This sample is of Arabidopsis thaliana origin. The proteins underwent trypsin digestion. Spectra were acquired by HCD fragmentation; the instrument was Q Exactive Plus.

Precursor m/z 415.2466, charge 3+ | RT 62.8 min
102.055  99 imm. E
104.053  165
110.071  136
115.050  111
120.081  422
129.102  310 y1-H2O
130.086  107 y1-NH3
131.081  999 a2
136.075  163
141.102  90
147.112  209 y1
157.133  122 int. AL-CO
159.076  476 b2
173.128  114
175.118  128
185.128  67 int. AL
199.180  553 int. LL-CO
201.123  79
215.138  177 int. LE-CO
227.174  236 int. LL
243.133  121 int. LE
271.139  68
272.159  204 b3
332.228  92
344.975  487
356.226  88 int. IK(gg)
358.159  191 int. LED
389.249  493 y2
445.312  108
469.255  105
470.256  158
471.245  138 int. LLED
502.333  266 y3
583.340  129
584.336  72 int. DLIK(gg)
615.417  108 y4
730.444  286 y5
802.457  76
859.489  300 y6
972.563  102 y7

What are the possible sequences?
1. SALLEDLIK(gg)K (99%)

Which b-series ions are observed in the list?
b2 and b3.

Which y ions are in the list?
y1, y2, y3, y4, y5, y6 and y7.

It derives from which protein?
Homocysteine S-methyltransferase 1 (HMT-1, Q9SDL7), residues 7 to 16 (shared; other genes: 3).

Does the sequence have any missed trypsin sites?
None.